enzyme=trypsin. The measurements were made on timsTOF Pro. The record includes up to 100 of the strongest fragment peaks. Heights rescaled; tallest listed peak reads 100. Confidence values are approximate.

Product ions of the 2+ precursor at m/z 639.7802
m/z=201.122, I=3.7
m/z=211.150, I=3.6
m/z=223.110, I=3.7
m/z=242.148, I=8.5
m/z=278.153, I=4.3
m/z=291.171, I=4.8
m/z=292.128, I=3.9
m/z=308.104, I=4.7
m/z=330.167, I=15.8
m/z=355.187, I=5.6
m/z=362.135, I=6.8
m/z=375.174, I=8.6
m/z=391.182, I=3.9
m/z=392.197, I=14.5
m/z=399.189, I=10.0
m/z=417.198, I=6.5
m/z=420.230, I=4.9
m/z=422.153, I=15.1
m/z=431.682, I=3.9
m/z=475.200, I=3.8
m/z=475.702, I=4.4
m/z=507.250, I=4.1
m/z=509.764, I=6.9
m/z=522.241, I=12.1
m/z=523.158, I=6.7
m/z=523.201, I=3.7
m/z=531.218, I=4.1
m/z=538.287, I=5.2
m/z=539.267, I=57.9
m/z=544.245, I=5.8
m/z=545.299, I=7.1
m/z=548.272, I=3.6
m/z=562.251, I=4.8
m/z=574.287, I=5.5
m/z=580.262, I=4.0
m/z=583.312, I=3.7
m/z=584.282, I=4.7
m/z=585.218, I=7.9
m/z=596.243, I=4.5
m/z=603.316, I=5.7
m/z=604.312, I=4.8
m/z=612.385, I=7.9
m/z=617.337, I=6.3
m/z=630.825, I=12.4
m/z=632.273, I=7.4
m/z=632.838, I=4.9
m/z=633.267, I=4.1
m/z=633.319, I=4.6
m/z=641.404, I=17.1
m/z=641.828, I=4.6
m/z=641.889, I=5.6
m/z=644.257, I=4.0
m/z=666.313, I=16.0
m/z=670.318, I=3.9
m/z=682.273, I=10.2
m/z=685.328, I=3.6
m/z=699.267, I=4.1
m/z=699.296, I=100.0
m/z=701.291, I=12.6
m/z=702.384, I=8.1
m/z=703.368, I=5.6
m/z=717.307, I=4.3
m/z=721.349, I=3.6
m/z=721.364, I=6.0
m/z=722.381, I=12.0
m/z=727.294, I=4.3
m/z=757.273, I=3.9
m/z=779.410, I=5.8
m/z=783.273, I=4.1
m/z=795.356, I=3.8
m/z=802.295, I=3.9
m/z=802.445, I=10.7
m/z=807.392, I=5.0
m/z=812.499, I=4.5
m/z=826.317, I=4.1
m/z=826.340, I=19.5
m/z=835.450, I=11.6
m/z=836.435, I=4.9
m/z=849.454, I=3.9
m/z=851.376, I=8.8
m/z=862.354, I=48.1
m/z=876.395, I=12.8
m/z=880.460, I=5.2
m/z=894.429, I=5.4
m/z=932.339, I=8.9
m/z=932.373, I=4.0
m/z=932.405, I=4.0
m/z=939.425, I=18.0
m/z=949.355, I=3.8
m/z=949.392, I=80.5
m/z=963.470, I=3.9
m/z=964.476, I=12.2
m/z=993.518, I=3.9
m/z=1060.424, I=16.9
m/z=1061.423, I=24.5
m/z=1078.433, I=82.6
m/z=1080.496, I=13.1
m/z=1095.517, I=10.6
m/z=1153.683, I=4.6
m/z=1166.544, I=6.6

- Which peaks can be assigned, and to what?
  b2 at 201.122; y2 at 278.153; C[Carbamidomethyl]F internal at 308.104; b3 at 330.167; y3-NH3 at 375.174; y3 at 392.197; b4-H2O at 399.189; b4 at 417.198; C[Carbamidomethyl]FN internal at 422.153; y6++ at 431.682; y7++ at 475.200; y7++ isotope at 475.702; y4-NH3 at 522.241; y4 at 539.267; b5-H2O at 562.251; b5 at 580.262; y5-NH3 at 682.273; y5 at 699.296; y6 at 862.354; y7-NH3 at 932.373; y7 at 949.392; y8-H2O at 1060.424; y8 at 1078.433

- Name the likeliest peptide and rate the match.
  SLESYC[Carbamidomethyl]FNMK
Est. probability: 99%